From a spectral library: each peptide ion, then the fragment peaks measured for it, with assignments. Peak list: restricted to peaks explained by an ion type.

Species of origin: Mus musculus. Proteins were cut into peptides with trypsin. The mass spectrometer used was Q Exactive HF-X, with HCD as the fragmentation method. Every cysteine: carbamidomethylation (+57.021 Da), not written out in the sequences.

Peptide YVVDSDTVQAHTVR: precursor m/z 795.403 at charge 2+
136.076 → 384 immonium Y
175.119 → 505 y1
235.144 → 999 a2
263.139 → 937 b2
362.206 → 72 b3
375.236 → 156 y3
417.159 → 51 VDSD internal
512.297 → 152 y4
557.290 → 82 y10²⁺
583.333 → 202 y5
614.801 → 111 y11²⁺
655.329 → 94 y12-H2O²⁺
655.816 → 65 y12-NH3²⁺
664.334 → 361 y12²⁺
711.391 → 309 y6
786.397 → 95 prec-H2O²⁺
810.460 → 158 y7
911.505 → 220 y8
1026.535 → 141 y9
1113.567 → 251 y10
1228.592 → 449 y11
1327.663 → 423 y12
Reliability: confident, 99%

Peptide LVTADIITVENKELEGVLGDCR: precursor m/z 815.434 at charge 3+
185.165 → 999 a2
213.160 → 559 b2
288.119 → 234 TAD internal
335.150 → 574 y2
401.203 → 152 TADI internal
500.272 → 157 b5
507.198 → 418 y4
613.358 → 134 b6
620.283 → 394 y5
776.373 → 416 y7
859.923 → 351 y15²⁺
905.414 → 242 y8
916.471 → 375 y16²⁺
973.006 → 185 y17²⁺
1018.500 → 186 y9
1030.521 → 232 y18²⁺
1066.040 → 196 y19²⁺
1116.567 → 801 y20²⁺
1147.541 → 158 y10
Reliability: probable, 90%

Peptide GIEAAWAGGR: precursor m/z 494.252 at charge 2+
102.055 → 127 immonium E
143.118 → 999 a2
159.092 → 171 immonium W
171.113 → 465 b2
175.120 → 247 y1
201.087 → 100 EA internal
289.162 → 244 y3
300.157 → 163 b3
360.199 → 370 y4
546.279 → 547 y5
617.315 → 456 y6
688.355 → 495 y7
817.399 → 508 y8
Reliability: confident, 99%